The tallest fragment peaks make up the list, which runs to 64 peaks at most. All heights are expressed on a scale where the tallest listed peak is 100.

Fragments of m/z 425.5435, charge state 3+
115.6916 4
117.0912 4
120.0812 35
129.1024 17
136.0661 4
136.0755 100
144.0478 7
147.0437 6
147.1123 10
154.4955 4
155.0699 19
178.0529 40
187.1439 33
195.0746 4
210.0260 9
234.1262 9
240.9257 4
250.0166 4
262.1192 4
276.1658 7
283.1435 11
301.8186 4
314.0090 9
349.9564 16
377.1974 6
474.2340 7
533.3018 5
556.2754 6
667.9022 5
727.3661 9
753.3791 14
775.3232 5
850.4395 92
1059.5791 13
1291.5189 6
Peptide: YFNPGYKETR
Match probability: 0.99
PTMs: none
Formula: C59H83N15O17
Error: -0.4 ppm
Matched intensity: 54%
Cleavages seen: 5 of 9
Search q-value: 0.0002
Order not shown by the fragments: F2-N3, G5-Y6, K7-E8, T9-R10
Fragment ions: imm Y (136.0755) | y(7)+ (850.4395) | imm F (120.0812) | y(6)+ (753.3791) | a(2)+ (283.1435) | y(2)+ (276.1658) | y(8)-NH3++ (474.2340) | y(9)++ (556.2754) | y(6)++ (377.1974) | y(4)+ (533.3018) | FN internal (262.1192)

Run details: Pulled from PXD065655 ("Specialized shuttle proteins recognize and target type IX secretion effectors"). The sample material stems from Flavobacterium johnsoniae. Experimental condition: strain: CJ1827 (streptomycin-resistant derivative of ATCC 17061); material: cell lysate; medium: Casitone Yeast Extract (CYE); extract: anti-GFP co-immunoprecipitation after DSSO cross-linking. Digestion: trypsin. What were the spectra measured on? Q Exactive Plus. Processing: isotope clusters collapsed and converted to charge 1; other peaks left as measured.